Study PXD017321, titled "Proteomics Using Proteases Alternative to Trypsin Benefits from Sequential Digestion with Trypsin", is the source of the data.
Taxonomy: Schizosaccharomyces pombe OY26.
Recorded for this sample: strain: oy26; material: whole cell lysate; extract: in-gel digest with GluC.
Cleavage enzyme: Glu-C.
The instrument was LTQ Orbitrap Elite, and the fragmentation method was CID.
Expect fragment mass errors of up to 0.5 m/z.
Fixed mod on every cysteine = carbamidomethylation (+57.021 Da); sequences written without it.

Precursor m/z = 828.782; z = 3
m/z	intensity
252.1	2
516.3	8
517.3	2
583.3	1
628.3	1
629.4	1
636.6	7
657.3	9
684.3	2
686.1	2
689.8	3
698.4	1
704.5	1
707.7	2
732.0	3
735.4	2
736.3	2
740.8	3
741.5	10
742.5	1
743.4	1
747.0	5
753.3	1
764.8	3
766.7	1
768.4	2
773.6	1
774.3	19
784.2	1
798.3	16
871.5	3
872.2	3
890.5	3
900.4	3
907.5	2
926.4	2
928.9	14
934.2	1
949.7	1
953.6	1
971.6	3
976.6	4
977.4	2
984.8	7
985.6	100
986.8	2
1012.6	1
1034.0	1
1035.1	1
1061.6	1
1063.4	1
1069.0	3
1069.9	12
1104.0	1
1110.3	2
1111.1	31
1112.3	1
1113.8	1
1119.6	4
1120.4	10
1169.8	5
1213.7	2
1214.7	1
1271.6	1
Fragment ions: y5 (516.3); y8 (890.5); b5^2 (252.1); b12^2 (636.6); b14^2 (741.5); b15^2 (798.3); b16^2 (871.5); b17^2 (928.9); b18^3 (657.3); b20^2 (1069.0); b21^2 (1119.6); b21^3 (747.0); b21-18^2 or b21-17^2 (1111.1); y5 M+1 (517.3)
Peptide call: AVKGM(ox)WKPSAAQPIIFNLPATVE [98%]
PTMs: oxidation on M5
Formula: C115H182N28O31S
Calculated mass: 2483.3247 Da
Bond coverage: 9 of 22
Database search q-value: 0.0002
From protein: 2-isopropylmalate synthase (leu3, O59736)
Position in protein: 211-233
Taxon: Schizosaccharomyces pombe
Residues whose order the peaks leave open: A1-M5, W6-Q12, P13-I14, P19-A20, V22-E23